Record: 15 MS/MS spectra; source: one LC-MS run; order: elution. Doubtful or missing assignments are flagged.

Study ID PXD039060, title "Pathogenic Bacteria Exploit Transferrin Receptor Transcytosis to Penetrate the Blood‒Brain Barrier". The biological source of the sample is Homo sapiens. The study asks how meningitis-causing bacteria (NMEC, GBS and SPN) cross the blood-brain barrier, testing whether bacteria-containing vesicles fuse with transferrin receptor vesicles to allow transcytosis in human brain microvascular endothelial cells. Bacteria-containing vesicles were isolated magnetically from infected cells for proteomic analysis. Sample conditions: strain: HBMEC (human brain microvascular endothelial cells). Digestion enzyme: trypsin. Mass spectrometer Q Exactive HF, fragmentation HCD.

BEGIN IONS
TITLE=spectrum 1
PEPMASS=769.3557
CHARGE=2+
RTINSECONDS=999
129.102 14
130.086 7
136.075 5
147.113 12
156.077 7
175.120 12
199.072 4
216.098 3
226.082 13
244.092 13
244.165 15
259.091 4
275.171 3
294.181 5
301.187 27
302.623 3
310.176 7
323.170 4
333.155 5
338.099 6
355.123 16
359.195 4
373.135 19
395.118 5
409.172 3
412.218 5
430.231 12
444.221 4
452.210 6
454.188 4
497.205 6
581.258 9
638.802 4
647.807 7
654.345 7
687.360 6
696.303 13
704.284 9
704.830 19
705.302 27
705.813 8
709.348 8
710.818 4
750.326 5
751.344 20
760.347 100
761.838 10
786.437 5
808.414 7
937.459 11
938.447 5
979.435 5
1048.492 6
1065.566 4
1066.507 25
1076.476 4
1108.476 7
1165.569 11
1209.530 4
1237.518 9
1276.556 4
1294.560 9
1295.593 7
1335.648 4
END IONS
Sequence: not identified

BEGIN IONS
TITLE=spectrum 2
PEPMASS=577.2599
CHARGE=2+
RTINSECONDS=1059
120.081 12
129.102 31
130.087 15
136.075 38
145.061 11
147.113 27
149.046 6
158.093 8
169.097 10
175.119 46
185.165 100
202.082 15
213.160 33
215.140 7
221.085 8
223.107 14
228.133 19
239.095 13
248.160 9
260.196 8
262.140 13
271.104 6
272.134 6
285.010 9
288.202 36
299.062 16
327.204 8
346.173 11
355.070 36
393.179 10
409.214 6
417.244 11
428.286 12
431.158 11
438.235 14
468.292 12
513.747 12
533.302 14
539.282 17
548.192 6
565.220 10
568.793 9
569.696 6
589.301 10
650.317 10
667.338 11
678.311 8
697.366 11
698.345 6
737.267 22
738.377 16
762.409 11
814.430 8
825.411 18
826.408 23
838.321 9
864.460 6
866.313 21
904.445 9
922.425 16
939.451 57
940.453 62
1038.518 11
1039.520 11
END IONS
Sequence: GAVAEDGDELR plus a sodium ion in place of a proton (+21.982 Da), site not determined
Chance of being right: 0.90
From protein: DNA repair nuclease/redox regulator APEX1 (APEX1, P27695); Position in protein: 8-18; Protein's organism: Homo sapiens
Matched peaks: 175.119 -> y1 | 288.202 -> y2 | 417.244 -> y3 | 228.133 -> b3 | 565.220 -> b6 | 737.267 -> b8 | 866.313 -> b9 | 158.093 -> y1-NH3 | 838.321 -> y7-NH3

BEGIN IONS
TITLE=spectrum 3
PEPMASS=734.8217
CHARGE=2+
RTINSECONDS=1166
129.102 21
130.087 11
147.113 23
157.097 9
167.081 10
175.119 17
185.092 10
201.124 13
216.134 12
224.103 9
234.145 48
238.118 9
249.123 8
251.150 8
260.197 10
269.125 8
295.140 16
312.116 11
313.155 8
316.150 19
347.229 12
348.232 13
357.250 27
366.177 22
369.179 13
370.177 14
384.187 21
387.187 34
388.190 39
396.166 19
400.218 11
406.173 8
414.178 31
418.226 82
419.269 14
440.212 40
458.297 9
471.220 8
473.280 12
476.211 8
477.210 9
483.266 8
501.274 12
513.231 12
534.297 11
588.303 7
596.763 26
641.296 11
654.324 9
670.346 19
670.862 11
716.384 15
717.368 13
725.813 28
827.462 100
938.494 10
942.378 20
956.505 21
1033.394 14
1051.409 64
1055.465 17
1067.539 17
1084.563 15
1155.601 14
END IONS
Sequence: EFHLNESGDPSSK plus a sodium ion in place of a proton (+21.982 Da), site not determined
Chance of being right: 0.90
Matched peaks: 147.113 -> y1 | 234.145 -> y2 | 418.226 -> y4 | 942.378 -> y9 | 1055.465 -> y10 | 596.763 -> y11^2 | 414.178 -> b3 | 1051.409 -> b9 | 129.102 -> y1-H2O | 130.087 -> y1-NH3 | 216.134 -> y2-H2O | 400.218 -> y4-H2O | 396.166 -> b3-H2O | 1033.394 -> b9-H2O | 249.123 -> a2 | 725.813 -> precursor-H2O^2

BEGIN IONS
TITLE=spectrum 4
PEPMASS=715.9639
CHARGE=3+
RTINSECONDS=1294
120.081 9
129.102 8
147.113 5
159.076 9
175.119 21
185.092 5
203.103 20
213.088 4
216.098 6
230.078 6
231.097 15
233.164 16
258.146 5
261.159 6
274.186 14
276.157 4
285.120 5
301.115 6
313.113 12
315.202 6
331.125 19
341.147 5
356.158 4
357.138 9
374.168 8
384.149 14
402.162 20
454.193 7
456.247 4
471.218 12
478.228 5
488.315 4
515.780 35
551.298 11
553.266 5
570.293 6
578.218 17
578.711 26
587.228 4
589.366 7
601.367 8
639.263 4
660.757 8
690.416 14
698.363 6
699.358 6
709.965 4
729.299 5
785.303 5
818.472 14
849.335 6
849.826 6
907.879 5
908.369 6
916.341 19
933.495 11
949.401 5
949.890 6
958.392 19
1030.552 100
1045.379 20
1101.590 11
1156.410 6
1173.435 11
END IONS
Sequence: TETVEEPMEEEEAAKEEK, carrying a calcium ion in place of two protons (+37.947 Da) at an undetermined site
Chance of being right: 0.40
Matched peaks: 147.113 -> y1 | 276.157 -> y2 | 203.103 -> y3^2 | 729.299 -> y12^2 | 907.879 -> y15^2 | 958.392 -> y16^2 | 639.263 -> y16^3 | 231.097 -> b2 | 129.102 -> y1-H2O | 258.146 -> y2-H2O | 785.303 -> y13-NH3^2 | 849.335 -> y14-H2O^2 | 849.826 -> y14-NH3^2 | 949.401 -> y16-H2O^2 | 949.890 -> y16-NH3^2 | 213.088 -> b2-H2O | 709.965 -> precursor-H2O^3

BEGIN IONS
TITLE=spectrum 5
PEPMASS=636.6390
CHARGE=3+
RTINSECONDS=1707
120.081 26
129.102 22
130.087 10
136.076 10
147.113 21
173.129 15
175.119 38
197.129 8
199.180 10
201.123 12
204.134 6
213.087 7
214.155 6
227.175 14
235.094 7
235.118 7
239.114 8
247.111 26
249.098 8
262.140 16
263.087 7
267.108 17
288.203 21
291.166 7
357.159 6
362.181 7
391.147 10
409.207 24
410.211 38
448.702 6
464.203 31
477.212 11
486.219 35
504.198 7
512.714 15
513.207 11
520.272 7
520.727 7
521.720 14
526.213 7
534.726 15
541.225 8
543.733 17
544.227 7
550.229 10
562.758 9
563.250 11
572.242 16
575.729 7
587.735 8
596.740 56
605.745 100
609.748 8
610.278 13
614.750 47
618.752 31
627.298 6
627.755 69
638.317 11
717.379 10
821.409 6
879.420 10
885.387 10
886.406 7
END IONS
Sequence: HELTEISNVDVETQSGK, carrying a sodium ion in place of a proton (+21.982 Da) at an undetermined site
Chance of being right: 0.40
Matched peaks: 147.113 -> y1 | 204.134 -> y2 | 291.166 -> y3 | 520.272 -> y5 | 885.387 -> y8 | 267.108 -> b2 | 610.278 -> b5 | 129.102 -> y1-H2O | 130.087 -> y1-NH3 | 249.098 -> b2-H2O | 239.114 -> a2

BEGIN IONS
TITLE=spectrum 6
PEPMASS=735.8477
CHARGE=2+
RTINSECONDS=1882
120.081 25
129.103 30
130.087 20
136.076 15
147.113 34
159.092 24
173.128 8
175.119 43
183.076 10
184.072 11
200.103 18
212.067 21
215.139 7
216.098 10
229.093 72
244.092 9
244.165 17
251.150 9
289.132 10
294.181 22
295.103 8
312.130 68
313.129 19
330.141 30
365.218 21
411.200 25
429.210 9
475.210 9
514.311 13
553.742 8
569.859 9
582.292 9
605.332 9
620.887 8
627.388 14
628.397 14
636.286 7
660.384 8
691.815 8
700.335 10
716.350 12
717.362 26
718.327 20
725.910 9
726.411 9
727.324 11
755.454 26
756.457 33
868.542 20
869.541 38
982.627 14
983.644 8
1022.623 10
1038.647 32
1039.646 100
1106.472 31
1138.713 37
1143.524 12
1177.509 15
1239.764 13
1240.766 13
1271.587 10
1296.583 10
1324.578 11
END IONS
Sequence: AQQEQELAADAFK and a sodium ion in place of a proton (+21.982 Da), position not fixed by the fragments
Chance of being right: 0.90
From protein: Glucosidase 2 subunit beta (PRKCSH, P14314); Position in protein: 207-219; Protein's organism: Homo sapiens
Matched peaks: 147.113 -> y1 | 294.181 -> y2 | 365.218 -> y3 | 1143.524 -> y10 | 1271.587 -> y11 | 200.103 -> b2 | 1106.472 -> b10 | 1177.509 -> b11 | 1324.578 -> b12 | 129.103 -> y1-H2O | 130.087 -> y1-NH3 | 691.815 -> y12-NH3^2 | 183.076 -> b2-NH3 | 1296.583 -> a12 | 120.081 -> imm. F

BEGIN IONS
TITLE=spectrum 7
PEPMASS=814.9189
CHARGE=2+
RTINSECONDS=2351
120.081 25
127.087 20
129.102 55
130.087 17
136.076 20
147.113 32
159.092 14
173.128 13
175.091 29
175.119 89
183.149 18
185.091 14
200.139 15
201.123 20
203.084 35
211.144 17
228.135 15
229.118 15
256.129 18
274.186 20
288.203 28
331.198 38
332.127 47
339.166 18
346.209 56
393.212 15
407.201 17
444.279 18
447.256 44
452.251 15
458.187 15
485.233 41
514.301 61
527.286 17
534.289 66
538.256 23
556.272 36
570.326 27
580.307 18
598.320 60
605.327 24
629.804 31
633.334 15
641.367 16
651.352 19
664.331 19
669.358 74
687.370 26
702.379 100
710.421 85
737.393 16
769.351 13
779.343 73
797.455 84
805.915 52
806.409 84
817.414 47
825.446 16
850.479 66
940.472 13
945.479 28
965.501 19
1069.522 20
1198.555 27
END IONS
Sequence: KLEAAEDIAYQLSR, carrying a sodium ion in place of a proton (+21.982 Da) at an undetermined site
Chance of being right: 0.40
Matched peaks: 175.119 -> y1 | 737.393 -> y6 | 850.479 -> y7 | 965.501 -> y8 | 629.804 -> y11^2 | 664.331 -> b6 | 779.343 -> b7 | 805.915 -> precursor-H2O^2 | 806.409 -> precursor-NH3^2 | 136.076 -> imm. Y

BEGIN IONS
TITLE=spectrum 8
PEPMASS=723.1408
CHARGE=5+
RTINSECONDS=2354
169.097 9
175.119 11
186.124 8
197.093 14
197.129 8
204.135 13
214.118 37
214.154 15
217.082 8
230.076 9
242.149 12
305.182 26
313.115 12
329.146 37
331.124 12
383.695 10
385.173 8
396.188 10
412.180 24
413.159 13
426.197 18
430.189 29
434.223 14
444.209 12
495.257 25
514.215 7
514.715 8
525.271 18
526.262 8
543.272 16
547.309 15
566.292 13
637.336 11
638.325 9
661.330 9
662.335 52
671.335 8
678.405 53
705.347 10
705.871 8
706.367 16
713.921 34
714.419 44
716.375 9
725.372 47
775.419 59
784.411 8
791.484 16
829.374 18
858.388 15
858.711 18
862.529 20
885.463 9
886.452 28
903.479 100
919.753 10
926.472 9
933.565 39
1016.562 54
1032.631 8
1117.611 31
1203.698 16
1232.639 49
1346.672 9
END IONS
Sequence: unknown

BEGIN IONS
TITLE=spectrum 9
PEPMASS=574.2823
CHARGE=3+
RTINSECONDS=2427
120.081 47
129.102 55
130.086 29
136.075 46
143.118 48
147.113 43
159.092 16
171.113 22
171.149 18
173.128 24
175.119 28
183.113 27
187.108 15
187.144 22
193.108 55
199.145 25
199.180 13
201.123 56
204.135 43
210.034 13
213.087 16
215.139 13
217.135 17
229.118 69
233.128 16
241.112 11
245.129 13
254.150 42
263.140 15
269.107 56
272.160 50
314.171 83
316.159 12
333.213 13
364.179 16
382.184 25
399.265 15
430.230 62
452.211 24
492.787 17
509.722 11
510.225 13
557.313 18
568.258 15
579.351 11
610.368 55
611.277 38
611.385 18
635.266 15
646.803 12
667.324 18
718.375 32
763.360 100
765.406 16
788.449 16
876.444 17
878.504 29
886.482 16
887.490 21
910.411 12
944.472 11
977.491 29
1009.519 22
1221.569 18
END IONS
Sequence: IDVTAPDVSIEEPEGK and a sodium ion in place of a proton (+21.982 Da), position not fixed by the fragments
Chance of being right: 0.40
Matched peaks: 147.113 -> y1 | 204.135 -> y2 | 430.230 -> y4 | 1221.569 -> y11 | 646.803 -> y12^2 | 229.118 -> b2 | 129.102 -> y1-H2O | 130.086 -> y1-NH3 | 187.108 -> y2-NH3 | 201.123 -> a2 | 254.150 -> internal VTA-H2O | 272.160 -> internal VTA

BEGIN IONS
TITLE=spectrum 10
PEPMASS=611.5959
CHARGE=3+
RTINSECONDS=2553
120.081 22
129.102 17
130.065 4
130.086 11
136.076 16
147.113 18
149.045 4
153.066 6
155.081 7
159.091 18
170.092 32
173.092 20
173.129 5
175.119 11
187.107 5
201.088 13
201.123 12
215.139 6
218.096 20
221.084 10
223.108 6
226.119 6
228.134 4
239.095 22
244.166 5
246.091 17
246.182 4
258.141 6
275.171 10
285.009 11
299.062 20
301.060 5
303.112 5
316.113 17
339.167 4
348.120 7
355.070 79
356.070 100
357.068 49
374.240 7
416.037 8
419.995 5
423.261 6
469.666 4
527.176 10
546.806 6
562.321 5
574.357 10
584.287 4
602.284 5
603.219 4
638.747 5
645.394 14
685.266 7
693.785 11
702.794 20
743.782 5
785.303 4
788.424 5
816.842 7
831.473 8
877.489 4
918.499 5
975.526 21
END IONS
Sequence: AEDIPQMDDAFSQTVK + a calcium ion in place of two protons (+37.947 Da) (site open)
Chance of being right: 0.40
Matched peaks: 147.113 -> y1 | 246.182 -> y2 | 562.321 -> y5 | 702.794 -> y12^2 | 816.842 -> y14^2 | 201.088 -> b2 | 316.113 -> b3 | 129.102 -> y1-H2O | 130.086 -> y1-NH3 | 693.785 -> y12-H2O^2 | 173.092 -> a2 | 120.081 -> imm. F

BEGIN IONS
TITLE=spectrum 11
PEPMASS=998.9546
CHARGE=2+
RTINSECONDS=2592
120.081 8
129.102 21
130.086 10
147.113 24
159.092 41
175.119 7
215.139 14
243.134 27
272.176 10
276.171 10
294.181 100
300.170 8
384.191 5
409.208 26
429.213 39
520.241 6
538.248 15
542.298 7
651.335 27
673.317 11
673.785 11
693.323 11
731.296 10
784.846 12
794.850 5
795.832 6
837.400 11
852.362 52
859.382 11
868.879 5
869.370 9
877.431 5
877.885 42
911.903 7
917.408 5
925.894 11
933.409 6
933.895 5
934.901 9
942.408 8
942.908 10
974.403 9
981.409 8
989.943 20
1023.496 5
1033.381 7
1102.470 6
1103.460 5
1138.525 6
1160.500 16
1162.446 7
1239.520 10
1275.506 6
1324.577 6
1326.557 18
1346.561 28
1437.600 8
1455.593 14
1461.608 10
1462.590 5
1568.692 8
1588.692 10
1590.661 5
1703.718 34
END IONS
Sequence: IEWLESHQDADIEDFK, carrying a sodium ion in place of a proton (+21.982 Da) at an undetermined site
Chance of being right: 0.90
From protein: Endoplasmic reticulum chaperone BiP (HSPA5, P11021); Position in protein: 602-617; Protein's organism: Homo sapiens
Matched peaks: 147.113 -> y1 | 294.181 -> y2 | 409.208 -> y3 | 538.248 -> y4 | 651.335 -> y5 | 859.382 -> y7 | 974.403 -> y8 | 1102.470 -> y9 | 1239.520 -> y10 | 1326.557 -> y11 | 1455.593 -> y12 | 1568.692 -> y13 | 784.846 -> y13^2 | 877.885 -> y14^2 | 942.408 -> y15^2 | 243.134 -> b2 | 429.213 -> b3 | 542.298 -> b4 | 1023.496 -> b8 | 1138.525 -> b9 | 1346.561 -> b11 | 673.785 -> b11^2 | 1588.692 -> b13 | 794.850 -> b13^2 | 1703.718 -> b14 | 852.362 -> b14^2 | 925.894 -> b15^2 | 129.102 -> y1-H2O | 130.086 -> y1-NH3 | 276.171 -> y2-H2O | 520.241 -> y4-H2O | 1437.600 -> y12-H2O | 868.879 -> y14-H2O^2 | 869.370 -> y14-NH3^2 | 933.409 -> y15-H2O^2 | 933.895 -> y15-NH3^2 | 215.139 -> a2 | 989.943 -> precursor-H2O^2 | 272.176 -> internal WL-CO | 300.170 -> internal WL | 120.081 -> imm. F | 159.092 -> imm. W | 942.908 -> y15^2 13C

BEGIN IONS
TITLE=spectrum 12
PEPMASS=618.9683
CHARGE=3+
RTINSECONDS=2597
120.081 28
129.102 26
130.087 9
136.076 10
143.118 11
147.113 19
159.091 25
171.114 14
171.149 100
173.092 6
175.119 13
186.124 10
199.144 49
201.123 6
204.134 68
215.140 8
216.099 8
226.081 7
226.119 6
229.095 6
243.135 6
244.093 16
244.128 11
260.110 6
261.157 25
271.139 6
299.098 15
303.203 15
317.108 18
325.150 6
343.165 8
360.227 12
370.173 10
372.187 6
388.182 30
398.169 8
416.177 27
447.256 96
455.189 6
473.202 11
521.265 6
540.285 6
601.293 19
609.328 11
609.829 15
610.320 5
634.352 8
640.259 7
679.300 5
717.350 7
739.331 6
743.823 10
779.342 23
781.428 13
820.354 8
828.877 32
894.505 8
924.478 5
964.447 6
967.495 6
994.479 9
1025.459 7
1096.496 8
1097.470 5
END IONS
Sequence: VVVAENFDEIVNNENK, carrying a sodium ion in place of a proton (+21.982 Da) at an undetermined site
Chance of being right: 0.90
From protein: Protein disulfide-isomerase A3 (PDIA3, P30101); Position in protein: 380-395; Protein's organism: Homo sapiens
Matched peaks: 147.113 -> y1 | 261.157 -> y2 | 640.259 -> y5 | 739.331 -> y6 | 370.173 -> y6^2 | 1096.496 -> y9 | 679.300 -> y11^2 | 743.823 -> y12^2 | 779.342 -> y13^2 | 828.877 -> y14^2 | 199.144 -> b2 | 129.102 -> y1-H2O | 130.087 -> y1-NH3 | 244.128 -> y2-NH3 | 964.447 -> y8-NH3 | 820.354 -> y14-NH3^2 | 171.149 -> a2 | 120.081 -> imm. F

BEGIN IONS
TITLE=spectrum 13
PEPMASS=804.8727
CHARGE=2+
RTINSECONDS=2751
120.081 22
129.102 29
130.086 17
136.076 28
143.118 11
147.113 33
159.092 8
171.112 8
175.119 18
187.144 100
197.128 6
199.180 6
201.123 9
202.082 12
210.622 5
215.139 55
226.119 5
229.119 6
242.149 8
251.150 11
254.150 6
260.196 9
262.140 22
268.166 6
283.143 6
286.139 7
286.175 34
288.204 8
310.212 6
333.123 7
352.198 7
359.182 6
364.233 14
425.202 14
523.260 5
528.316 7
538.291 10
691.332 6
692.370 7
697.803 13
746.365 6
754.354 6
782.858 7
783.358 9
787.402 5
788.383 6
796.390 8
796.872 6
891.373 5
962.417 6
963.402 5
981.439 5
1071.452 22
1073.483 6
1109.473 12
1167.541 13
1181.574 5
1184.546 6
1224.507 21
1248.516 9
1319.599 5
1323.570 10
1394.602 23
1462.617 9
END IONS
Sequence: TIAVDFASEDIYDK and a sodium ion in place of a proton (+21.982 Da), position not fixed by the fragments
Chance of being right: 0.90
From protein: Very-long-chain 3-oxoacyl-CoA reductase (HSD17B12, Q53GQ0); Position in protein: 104-117; Protein's organism: Homo sapiens
Matched peaks: 147.113 -> y1 | 262.140 -> y2 | 425.202 -> y3 | 538.291 -> y4 | 891.373 -> y7 | 962.417 -> y8 | 1109.473 -> y9 | 1224.507 -> y10 | 1323.570 -> y11 | 1394.602 -> y12 | 697.803 -> y12^2 | 754.354 -> y13^2 | 215.139 -> b2 | 286.175 -> b3 | 1071.452 -> b10 | 1184.546 -> b11 | 1462.617 -> b13 | 129.102 -> y1-H2O | 130.086 -> y1-NH3 | 197.128 -> b2-H2O | 268.166 -> b3-H2O | 787.402 -> b8-H2O | 187.144 -> a2 | 143.118 -> internal AV-CO | 171.112 -> internal AV | 286.139 -> internal AVD | 120.081 -> imm. F | 136.076 -> imm. Y

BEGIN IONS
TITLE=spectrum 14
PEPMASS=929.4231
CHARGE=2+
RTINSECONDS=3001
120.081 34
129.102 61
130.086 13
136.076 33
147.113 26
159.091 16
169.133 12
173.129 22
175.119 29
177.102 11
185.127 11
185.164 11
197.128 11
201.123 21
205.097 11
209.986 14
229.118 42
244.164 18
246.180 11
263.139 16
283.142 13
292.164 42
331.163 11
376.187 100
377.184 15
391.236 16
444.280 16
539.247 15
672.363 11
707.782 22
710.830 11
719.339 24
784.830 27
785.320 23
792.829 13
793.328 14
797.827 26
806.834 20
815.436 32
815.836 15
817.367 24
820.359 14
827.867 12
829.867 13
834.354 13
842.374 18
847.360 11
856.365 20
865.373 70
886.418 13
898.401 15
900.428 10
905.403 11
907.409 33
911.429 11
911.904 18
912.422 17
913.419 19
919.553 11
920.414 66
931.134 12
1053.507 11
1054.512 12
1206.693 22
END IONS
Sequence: GFSEGLWEIENNPTVK with a calcium ion in place of two protons (+37.947 Da); the site is not settled
Chance of being right: 0.40
Matched peaks: 147.113 -> y1 | 246.180 -> y2 | 444.280 -> y4 | 672.363 -> y6 | 719.339 -> y12^2 | 205.097 -> b2 | 129.102 -> y1-H2O | 130.086 -> y1-NH3 | 710.830 -> y12-NH3^2 | 177.102 -> a2 | 920.414 -> precursor-H2O^2 | 120.081 -> imm. F | 159.091 -> imm. W

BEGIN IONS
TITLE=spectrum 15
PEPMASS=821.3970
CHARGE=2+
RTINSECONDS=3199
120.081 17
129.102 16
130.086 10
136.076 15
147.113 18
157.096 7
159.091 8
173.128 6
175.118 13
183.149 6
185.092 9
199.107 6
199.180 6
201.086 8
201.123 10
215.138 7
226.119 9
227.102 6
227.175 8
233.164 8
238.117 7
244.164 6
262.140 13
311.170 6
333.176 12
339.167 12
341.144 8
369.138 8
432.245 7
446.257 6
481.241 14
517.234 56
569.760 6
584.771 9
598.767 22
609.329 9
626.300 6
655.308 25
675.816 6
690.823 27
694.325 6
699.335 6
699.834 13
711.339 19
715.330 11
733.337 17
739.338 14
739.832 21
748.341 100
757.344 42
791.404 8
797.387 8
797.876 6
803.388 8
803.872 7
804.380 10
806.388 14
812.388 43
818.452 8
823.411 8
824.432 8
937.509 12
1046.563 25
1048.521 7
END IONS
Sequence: SPAGLQVLNDYLADK with a calcium ion in place of two protons (+37.947 Da) (unlocalised)
Chance of being right: 0.40
Matched peaks: 147.113 -> y1 | 262.140 -> y2 | 333.176 -> y3 | 446.257 -> y4 | 609.329 -> y5 | 185.092 -> b2 | 129.102 -> y1-H2O | 130.086 -> y1-NH3 | 238.117 -> b3-H2O | 157.096 -> a2 | 812.388 -> precursor-H2O^2 | 136.076 -> imm. Y